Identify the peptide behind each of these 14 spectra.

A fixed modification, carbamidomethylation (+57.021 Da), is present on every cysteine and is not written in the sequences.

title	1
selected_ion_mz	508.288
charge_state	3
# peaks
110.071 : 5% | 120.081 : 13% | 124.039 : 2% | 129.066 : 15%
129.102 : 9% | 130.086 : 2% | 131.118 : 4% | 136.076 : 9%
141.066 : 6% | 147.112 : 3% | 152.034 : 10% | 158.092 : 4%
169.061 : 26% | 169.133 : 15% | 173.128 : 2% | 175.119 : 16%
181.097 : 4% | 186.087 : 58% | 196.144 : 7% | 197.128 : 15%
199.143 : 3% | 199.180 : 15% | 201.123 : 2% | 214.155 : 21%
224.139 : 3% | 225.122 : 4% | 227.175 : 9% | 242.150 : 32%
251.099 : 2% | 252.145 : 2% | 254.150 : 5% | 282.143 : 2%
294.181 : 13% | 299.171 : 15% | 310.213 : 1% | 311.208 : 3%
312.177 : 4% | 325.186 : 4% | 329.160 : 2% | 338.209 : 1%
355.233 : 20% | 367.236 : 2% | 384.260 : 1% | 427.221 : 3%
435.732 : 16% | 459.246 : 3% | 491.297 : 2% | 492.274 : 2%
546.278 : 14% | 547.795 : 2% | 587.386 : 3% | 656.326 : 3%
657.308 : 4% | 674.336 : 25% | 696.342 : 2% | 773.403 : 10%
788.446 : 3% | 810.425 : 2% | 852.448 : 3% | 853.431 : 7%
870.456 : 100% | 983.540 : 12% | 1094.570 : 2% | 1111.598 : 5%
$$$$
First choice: GQLIQIPVQSFHR - confident
Molecular formula: C69H111N21O18; Calculated monoisotopic mass: 1521.8416 Da
Peaks accounted for: y1 at 175.119 | y2 at 312.177 | y3 at 459.246 | y4 at 546.278 | y5 at 674.336 | y6 at 773.403 | y7 at 870.456 | y7(2+) at 435.732 | y8 at 983.540 | y8(2+) at 492.274 | y9 at 1111.598 | b2 at 186.087 | b3 at 299.171 | y5-18 at 656.326 | y5-17 at 657.308 | y5-17(2+) at 329.160 | y7-18 at 852.448 | y7-17 at 853.431 | y7-17(2+) at 427.221 | y9-17 at 1094.570 | y9-17(2+) at 547.795 | b2-17 at 169.061 | b3-17 at 282.143 | a2 at 158.092 | int PV-28 at 169.133 | int PV at 197.128 | int LI-28 at 199.180 | int QL-28 at 214.155 | int LI at 227.175 | int QL at 242.150 | int IPV at 310.213 | int PVQ at 325.186 | int QLI at 355.233 | int PVQSFH at 696.342 | imm H at 110.071 | imm F at 120.081

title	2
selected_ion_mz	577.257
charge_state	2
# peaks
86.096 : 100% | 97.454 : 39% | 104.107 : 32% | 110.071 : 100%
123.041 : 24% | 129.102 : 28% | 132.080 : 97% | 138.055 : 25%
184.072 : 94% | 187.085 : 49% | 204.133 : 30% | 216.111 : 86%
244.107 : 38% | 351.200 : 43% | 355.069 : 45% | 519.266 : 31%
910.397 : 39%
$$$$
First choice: GWGDGCGLFGK - fairly confident
Molecular formula: C51H72N14O15S; Calculated monoisotopic mass: 1152.5022 Da; Protein match: Genome polyprotein (V5THH3)
Peaks accounted for: y2 at 204.133 | y3 at 351.200 | y9 at 910.397 | b2 at 244.107 | y1-18 at 129.102 | a2 at 216.111 | imm L/I at 86.096

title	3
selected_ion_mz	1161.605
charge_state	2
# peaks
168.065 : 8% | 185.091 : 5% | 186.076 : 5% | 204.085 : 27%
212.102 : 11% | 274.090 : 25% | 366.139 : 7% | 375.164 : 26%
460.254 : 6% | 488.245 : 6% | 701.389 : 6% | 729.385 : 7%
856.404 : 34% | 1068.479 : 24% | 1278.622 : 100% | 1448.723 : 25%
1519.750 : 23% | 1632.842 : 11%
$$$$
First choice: TTLPNYLAGLPIPDSFGGWFR - fairly confident
Molecular formula: C111H160N26O29; Calculated monoisotopic mass: 2321.1845 Da; Protein match: CDGSH iron-sulfur domain-containing protein 2 homologue (AaeL_AAEL004234, A0A1S4F719)
Peaks accounted for: y7 at 856.404 | y9 at 1068.479 | y11 at 1278.622 | y13 at 1448.723 | y14 at 1519.750 | y15 at 1632.842 | b2-18 at 185.091 | int PN at 212.102 | int PNY at 375.164 | int LPNY at 488.245

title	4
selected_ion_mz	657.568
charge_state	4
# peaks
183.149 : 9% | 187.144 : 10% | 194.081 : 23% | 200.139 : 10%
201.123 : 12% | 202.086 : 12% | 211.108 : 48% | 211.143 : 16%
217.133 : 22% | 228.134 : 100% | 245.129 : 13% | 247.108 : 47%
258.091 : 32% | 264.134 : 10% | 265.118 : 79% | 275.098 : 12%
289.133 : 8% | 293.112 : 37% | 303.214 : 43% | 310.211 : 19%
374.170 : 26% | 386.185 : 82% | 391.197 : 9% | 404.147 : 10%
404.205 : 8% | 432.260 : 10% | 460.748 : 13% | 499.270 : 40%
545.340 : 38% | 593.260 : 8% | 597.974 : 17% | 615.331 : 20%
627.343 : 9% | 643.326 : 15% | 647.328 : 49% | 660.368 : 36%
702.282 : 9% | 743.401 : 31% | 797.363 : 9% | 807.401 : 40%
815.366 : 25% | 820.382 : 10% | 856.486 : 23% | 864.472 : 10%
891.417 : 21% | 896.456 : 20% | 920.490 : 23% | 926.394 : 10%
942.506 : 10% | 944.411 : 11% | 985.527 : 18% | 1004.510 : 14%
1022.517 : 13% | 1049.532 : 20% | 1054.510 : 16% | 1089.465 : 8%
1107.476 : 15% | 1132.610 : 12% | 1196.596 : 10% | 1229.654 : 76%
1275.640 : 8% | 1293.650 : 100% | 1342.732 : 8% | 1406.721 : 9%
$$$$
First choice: VQYEGDGSPCKIPFEIM(+15.99)DLEKR - confident
Molecular formula: C114H179N29O38S2; Calculated monoisotopic mass: 2626.2407 Da
Peaks accounted for: y2 at 303.214 | y3 at 432.260 | y4 at 545.340 | y5 at 660.368 | y6 at 807.401 | y6(2+) at 404.205 | y7 at 920.490 | y7(2+) at 460.748 | y8 at 1049.532 | y9 at 1196.596 | y10 at 1293.650 | y10(2+) at 647.328 | y11 at 1406.721 | y14(2+) at 896.456 | y14(3+) at 597.974 | y18(2+) at 1054.510 | b2 at 228.134 | b3 at 391.197 | y6-64 at 743.401 | y7-64 at 856.486 | y8-64 at 985.527 | y10-64 at 1229.654 | y10-18 at 1275.640 | y10-64(2+) at 615.331 | y11-64 at 1342.732 | y18-64(2+) at 1022.517 | b2-17 at 211.108 | b3-17 at 374.170 | a2 at 200.139 | int IP-28 at 183.149 | int IP at 211.143 | int PF-28 at 217.133 | int PF at 245.129 | int PC at 258.091 | int YE-28 at 265.118 | int CK at 289.133 | int YE at 293.112 | int PCK at 386.185 | int PCKI at 499.270

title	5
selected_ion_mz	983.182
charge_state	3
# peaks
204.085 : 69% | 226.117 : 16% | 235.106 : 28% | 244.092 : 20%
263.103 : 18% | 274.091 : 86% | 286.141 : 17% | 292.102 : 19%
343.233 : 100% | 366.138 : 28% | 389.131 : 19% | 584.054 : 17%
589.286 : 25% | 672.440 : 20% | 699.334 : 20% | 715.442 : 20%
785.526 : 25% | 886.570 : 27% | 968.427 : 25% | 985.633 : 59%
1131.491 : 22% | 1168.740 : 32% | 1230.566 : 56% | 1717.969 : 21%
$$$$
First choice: ADSDLDTIHYVWDFTGKPTILVALTR - fairly confident
Molecular formula: C135H207N33O41; Calculated monoisotopic mass: 2946.5127 Da
Peaks accounted for: y6 at 672.440 | y7 at 785.526 | y8 at 886.570 | y11 at 1168.740 | y15 at 1717.969 | b4 at 389.131 | b9 at 968.427 | b10 at 1131.491 | b11 at 1230.566

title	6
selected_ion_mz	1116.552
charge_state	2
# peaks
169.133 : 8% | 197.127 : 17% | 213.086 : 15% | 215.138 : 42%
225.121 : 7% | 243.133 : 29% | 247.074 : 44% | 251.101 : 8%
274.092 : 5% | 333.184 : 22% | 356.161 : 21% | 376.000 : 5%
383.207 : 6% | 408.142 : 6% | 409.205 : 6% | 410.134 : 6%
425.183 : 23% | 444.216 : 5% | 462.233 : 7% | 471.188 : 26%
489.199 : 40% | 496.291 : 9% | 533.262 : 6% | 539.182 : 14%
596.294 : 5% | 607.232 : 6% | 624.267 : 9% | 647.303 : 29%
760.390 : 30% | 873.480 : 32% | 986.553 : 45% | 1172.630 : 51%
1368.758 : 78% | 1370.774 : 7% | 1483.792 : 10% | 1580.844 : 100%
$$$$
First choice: EIMDYPDPVWLLLNAEGTR - confident
Molecular formula: C101H154N24O31S; Calculated monoisotopic mass: 2231.0933 Da
Peaks accounted for: y3 at 333.184 | y4 at 462.233 | y5 at 533.262 | y6 at 647.303 | y7 at 760.390 | y8 at 873.480 | y9 at 986.553 | y10 at 1172.630 | y12 at 1368.758 | y13 at 1483.792 | y14 at 1580.844 | b2 at 243.133 | b4 at 489.199 | y4-18 at 444.216 | b2-18 at 225.121 | b3-18 at 356.161 | b4-18 at 471.188 | a2 at 215.138 | int PV-28 at 169.133 | int PV at 197.127 | int PD at 213.086 | int MD at 247.074 | int PVW at 383.207 | int PDPV at 409.205 | int MDY at 410.134 | int PVWL at 496.291

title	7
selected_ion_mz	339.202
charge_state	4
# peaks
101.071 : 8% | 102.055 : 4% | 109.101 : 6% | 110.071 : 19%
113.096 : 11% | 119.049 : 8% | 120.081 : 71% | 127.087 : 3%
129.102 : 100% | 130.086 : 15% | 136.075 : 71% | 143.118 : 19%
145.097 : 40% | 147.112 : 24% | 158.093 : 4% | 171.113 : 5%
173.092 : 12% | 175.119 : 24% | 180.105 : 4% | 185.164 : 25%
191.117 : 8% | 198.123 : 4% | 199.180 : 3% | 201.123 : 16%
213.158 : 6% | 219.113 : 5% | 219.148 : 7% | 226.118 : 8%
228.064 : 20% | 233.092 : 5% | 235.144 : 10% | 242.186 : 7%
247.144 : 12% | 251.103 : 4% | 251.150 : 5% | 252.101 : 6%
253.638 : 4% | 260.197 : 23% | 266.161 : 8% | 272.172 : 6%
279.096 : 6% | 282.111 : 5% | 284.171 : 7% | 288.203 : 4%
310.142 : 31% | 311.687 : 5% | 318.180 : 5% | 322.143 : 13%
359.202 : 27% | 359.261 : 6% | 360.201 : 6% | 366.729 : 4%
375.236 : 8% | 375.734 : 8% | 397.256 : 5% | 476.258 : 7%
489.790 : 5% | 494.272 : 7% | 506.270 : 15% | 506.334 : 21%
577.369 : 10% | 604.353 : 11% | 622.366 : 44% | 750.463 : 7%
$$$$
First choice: LVYDIKPQLHK - confident
Molecular formula: C64H104N16O16; Calculated monoisotopic mass: 1352.7816 Da; Protein match: V-type proton ATPase subunit G (AaeL_AAEL007184, A0A1S4FFW4)
Peaks accounted for: y1 at 147.112 | y2 at 284.171 | y3 at 397.256 | y5 at 622.366 | y5(2+) at 311.687 | y6 at 750.463 | y6(2+) at 375.734 | y8(2+) at 489.790 | b2 at 213.158 | y1-18 at 129.102 | y1-17 at 130.086 | y2-18 at 266.161 | a2 at 185.164 | int PQLH at 476.258 | imm Q at 101.071 | imm H at 110.071 | imm Y at 136.075

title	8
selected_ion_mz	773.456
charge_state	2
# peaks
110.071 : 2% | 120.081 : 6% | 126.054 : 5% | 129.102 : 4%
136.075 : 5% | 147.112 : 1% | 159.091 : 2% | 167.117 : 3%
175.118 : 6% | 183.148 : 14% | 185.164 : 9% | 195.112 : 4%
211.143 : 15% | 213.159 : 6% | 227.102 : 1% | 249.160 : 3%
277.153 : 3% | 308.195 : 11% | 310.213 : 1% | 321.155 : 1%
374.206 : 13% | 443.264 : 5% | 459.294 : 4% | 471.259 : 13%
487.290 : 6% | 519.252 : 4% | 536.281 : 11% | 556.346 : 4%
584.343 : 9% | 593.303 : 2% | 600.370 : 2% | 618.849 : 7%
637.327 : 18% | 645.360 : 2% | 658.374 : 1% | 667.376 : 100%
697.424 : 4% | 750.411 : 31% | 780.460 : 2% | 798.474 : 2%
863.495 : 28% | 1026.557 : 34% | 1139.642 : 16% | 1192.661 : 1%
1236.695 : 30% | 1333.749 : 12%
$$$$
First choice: VLPPLYIITPTYR - confident
Molecular formula: C76H120N16O18; Calculated monoisotopic mass: 1544.8967 Da
Peaks accounted for: y1 at 175.118 | y4 at 536.281 | y5 at 637.327 | y6 at 750.411 | y7 at 863.495 | y8 at 1026.557 | y9 at 1139.642 | y10 at 1236.695 | y10(2+) at 618.849 | y11 at 1333.749 | y11(2+) at 667.376 | b2 at 213.159 | b3 at 310.213 | y2-17 at 321.155 | y4-17 at 519.252 | y11-18(2+) at 658.374 | a2 at 185.164 | int PP-28 at 167.117 | int LP-28 at 183.148 | int PP at 195.112 | int LP at 211.143 | int LY-28 at 249.160 | int LY at 277.153 | int LPP at 308.195 | int PLY at 374.206 | int PPLY at 471.259 | int PLYI at 487.290 | int PPLYI at 584.343 | int PLYII at 600.370 | int PPLYII at 697.424 | imm Y at 136.075

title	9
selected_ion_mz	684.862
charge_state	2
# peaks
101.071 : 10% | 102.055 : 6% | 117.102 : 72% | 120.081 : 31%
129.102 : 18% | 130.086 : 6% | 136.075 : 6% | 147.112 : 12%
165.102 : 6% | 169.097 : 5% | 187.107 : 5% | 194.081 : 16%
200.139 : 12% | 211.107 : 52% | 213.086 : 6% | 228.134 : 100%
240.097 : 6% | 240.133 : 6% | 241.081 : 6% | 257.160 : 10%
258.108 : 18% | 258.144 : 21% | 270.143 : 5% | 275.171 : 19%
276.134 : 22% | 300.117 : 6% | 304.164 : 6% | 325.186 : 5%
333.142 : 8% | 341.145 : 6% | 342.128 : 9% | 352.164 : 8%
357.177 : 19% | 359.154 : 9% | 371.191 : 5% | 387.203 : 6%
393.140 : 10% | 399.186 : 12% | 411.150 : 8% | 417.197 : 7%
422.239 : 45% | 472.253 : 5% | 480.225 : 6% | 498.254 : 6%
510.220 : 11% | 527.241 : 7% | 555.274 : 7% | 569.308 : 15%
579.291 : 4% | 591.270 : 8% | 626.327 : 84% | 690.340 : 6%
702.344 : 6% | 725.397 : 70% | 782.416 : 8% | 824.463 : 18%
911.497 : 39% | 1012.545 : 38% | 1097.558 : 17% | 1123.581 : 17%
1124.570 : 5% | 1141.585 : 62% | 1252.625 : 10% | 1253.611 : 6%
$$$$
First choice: VQETSVVGFFQK - confident
Molecular formula: C63H97N15O19; Calculated monoisotopic mass: 1367.7085 Da
Peaks accounted for: y1 at 147.112 | y2 at 275.171 | y3 at 422.239 | y4 at 569.308 | y5 at 626.327 | y6 at 725.397 | y7 at 824.463 | y8 at 911.497 | y9 at 1012.545 | y10 at 1141.585 | b2 at 228.134 | b3 at 357.177 | y1-18 at 129.102 | y1-17 at 130.086 | y2-18 at 257.160 | y2-17 at 258.144 | y10-18 at 1123.581 | y10-17 at 1124.570 | y11-17 at 1252.625 | b2-17 at 211.107 | b5-18 at 527.241 | a2 at 200.139 | int SV-18 at 169.097 | int SV at 187.107 | int QE-18 at 240.097 | int QE at 258.108 | int FQ at 276.134 | int VGF at 304.164 | int QET-18 at 341.145 | int GFF at 352.164 | int QET at 359.154 | int ETSV at 417.197 | int GFFQ at 480.225 | imm Q at 101.071 | imm E at 102.055 | imm F at 120.081

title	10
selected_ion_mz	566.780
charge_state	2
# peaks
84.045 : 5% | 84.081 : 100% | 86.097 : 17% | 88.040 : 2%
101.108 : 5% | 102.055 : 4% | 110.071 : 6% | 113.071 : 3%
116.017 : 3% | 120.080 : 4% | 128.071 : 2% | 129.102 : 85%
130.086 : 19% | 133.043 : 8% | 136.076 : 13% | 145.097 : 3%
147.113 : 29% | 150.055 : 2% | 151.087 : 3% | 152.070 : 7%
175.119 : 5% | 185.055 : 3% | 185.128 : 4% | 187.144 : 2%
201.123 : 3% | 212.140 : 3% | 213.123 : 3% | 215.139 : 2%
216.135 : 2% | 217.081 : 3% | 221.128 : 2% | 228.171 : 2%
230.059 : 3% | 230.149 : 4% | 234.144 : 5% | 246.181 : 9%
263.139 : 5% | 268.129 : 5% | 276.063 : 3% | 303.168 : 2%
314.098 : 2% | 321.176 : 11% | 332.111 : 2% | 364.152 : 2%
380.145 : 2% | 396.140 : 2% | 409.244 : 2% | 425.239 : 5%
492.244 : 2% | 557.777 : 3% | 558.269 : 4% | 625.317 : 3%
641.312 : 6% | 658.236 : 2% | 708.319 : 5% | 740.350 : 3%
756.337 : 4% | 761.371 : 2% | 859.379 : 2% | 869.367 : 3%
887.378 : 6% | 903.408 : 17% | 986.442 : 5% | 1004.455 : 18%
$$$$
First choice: KTFDTEYTK - confident
Molecular formula: C51H77N11O18; Calculated monoisotopic mass: 1131.5448 Da; Protein match: Genome polyprotein (G3EMA1)
Peaks accounted for: y1 at 147.113 | y5 at 641.312 | y6 at 756.337 | y7 at 903.408 | y8 at 1004.455 | b2 at 230.149 | b4 at 492.244 | b8 at 986.442 | y1-18 at 129.102 | y1-17 at 130.086 | b2-18 at 212.140 | b2-17 at 213.123 | a1 at 101.108 | precursor-18(2+) at 557.777 | precursor-17(2+) at 558.269 | int TFD at 364.152 | imm E-18 at 84.045 | imm K-17 at 84.081 | imm D at 88.040 | imm E at 102.055 | imm F at 120.080 | imm Y at 136.076

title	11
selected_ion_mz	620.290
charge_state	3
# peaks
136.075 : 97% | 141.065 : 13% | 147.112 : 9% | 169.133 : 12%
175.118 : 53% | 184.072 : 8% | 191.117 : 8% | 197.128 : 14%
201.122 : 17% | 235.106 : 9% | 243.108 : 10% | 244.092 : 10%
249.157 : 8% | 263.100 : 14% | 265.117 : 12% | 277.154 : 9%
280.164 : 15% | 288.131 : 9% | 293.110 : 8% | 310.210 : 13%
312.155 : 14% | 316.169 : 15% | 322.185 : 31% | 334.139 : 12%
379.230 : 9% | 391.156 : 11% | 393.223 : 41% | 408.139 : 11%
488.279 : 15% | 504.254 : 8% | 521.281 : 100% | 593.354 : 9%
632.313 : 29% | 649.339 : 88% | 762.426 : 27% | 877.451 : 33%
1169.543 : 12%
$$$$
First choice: ADFDQLYEDLQQAFR - confident
Molecular formula: C83H119N21O28; Calculated monoisotopic mass: 1857.8533 Da; Protein match: V-type proton ATPase catalytic subunit A (VhaA, O16109)
Peaks accounted for: y1 at 175.118 | y2 at 322.185 | y3 at 393.223 | y4 at 521.281 | y5 at 649.339 | y6 at 762.426 | y7 at 877.451 | y9 at 1169.543 | b3 at 334.139 | y4-17 at 504.254 | y5-17 at 632.313 | int DF-28 at 235.106 | int DQ at 244.092 | int LY-28 at 249.157 | int DF at 263.100 | int YE-28 at 265.117 | int LY at 277.154 | int YE at 293.110 | int YED at 408.139 | imm Y at 136.075

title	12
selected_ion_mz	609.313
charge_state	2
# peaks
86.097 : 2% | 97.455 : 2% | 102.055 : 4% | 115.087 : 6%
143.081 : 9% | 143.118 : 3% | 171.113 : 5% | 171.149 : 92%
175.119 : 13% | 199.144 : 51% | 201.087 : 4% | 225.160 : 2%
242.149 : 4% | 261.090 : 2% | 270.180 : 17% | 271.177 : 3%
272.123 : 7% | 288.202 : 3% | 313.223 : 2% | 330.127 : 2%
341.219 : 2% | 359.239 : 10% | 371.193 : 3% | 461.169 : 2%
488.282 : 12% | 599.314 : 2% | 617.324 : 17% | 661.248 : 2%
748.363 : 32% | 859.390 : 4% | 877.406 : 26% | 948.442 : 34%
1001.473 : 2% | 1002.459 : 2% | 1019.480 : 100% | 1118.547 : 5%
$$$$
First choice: VVAAEMEEALR - confident
Molecular formula: C51H88N14O18S; Calculated monoisotopic mass: 1216.6122 Da
Peaks accounted for: y1 at 175.119 | y2 at 288.202 | y3 at 359.239 | y4 at 488.282 | y5 at 617.324 | y6 at 748.363 | y7 at 877.406 | y8 at 948.442 | y9 at 1019.480 | y10 at 1118.547 | b2 at 199.144 | b3 at 270.180 | b4 at 341.219 | b8 at 859.390 | y2-17 at 271.177 | y5-18 at 599.314 | y9-18 at 1001.473 | y9-17 at 1002.459 | a2 at 171.149 | a4 at 313.223 | int AA-28 at 115.087 | int AA at 143.081 | int VA-28 at 143.118 | int VA at 171.113 | int AE at 201.087 | int VAA at 242.149 | int EM at 261.090 | int AAE at 272.123 | int EEA at 330.127 | int VAAE at 371.193 | int AEME at 461.169 | imm L/I at 86.097 | imm E at 102.055

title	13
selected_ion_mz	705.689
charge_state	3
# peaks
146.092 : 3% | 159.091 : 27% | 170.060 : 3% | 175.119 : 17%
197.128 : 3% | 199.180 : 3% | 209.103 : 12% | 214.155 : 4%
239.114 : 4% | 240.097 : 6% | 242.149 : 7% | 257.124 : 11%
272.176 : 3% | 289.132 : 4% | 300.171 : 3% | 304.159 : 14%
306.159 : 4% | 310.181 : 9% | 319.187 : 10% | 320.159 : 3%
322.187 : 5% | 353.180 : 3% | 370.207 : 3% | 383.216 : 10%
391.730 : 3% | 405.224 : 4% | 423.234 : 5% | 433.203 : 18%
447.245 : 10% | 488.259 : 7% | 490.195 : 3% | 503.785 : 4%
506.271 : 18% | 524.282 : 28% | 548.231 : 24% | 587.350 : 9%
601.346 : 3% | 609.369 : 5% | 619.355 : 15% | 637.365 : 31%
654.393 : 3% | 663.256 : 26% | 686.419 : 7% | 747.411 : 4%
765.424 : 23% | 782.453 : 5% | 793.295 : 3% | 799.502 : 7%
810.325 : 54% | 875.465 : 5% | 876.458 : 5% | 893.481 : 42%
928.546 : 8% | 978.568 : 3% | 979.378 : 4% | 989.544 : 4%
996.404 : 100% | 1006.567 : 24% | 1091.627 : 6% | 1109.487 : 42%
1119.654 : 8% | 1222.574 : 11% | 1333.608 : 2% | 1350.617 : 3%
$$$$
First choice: HALTTLQQLIWFDDEER - confident
Molecular formula: C95H143N25O30; Calculated monoisotopic mass: 2114.0433 Da
Peaks accounted for: y1 at 175.119 | y2 at 304.159 | y3 at 433.203 | y4 at 548.231 | y5 at 663.256 | y6 at 810.325 | y7 at 996.404 | y8 at 1109.487 | y9 at 1222.574 | y10 at 1350.617 | b2 at 209.103 | b3 at 322.187 | b4 at 423.234 | b5 at 524.282 | b6 at 637.365 | b6(2+) at 319.187 | b7 at 765.424 | b7(2+) at 383.216 | b8 at 893.481 | b8(2+) at 447.245 | b9 at 1006.567 | b9(2+) at 503.785 | b10 at 1119.654 | y6-17 at 793.295 | y7-17 at 979.378 | y7-17(2+) at 490.195 | y10-17 at 1333.608 | b4-18 at 405.224 | b5-18 at 506.271 | b6-18 at 619.355 | b6-18(2+) at 310.181 | b7-18 at 747.411 | b8-18 at 875.465 | b8-17 at 876.458 | b9-17 at 989.544 | a6 at 609.369 | a9 at 978.568 | int LQ-28 at 214.155 | int LQ at 242.149 | int QQ at 257.124 | int IW-28 at 272.176 | int IW at 300.171 | int LQQ at 370.207 | imm W at 159.091

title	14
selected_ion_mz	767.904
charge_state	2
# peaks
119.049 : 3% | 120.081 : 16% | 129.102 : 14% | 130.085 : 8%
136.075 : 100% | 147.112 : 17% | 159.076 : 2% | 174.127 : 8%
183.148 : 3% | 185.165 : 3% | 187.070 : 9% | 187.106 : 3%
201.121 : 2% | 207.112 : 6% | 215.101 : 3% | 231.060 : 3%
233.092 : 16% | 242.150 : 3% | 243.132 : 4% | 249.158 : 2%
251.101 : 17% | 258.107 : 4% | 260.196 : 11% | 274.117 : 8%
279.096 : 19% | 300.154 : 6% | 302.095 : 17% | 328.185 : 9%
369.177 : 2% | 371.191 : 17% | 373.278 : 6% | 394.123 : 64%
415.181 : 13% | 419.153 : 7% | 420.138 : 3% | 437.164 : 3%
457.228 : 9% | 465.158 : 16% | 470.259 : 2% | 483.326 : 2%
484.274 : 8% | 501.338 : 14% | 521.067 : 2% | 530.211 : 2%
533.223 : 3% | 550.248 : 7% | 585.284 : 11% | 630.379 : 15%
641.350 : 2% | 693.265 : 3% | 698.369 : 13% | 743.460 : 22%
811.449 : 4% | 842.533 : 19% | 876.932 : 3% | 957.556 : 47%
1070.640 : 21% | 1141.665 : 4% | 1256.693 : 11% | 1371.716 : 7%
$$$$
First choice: YDDALDVLEQIIK - confident
Molecular formula: C69H111N15O24; Calculated monoisotopic mass: 1533.7926 Da
Peaks accounted for: y1 at 147.112 | y2 at 260.196 | y3 at 373.278 | y4 at 501.338 | y5 at 630.379 | y6 at 743.460 | y7 at 842.533 | y8 at 957.556 | y9 at 1070.640 | y10 at 1141.665 | y11 at 1256.693 | y12 at 1371.716 | b2 at 279.096 | b3 at 394.123 | b4 at 465.158 | b6 at 693.265 | y1-18 at 129.102 | y1-17 at 130.085 | y4-18 at 483.326 | a2 at 251.101 | a4 at 437.164 | int DA-28 at 159.076 | int DA at 187.070 | int DV-28 at 187.106 | int DV at 215.101 | int DD at 231.060 | int QI at 242.150 | int LE at 243.132 | int EQ at 258.107 | int DAL at 300.154 | int DDA at 302.095 | int LDV at 328.185 | int LEQ at 371.191 | int DDAL at 415.181 | int DVLE at 457.228 | int VLEQ at 470.259 | int LEQI at 484.274 | imm Y at 136.075

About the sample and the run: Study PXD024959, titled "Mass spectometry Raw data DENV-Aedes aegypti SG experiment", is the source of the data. The study's record names Aedes aegypti and Dengue virus. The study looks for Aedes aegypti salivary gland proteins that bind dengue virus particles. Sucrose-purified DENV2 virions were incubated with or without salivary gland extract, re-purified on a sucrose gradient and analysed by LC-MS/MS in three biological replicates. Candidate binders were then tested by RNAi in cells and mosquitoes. Digestion: trypsin.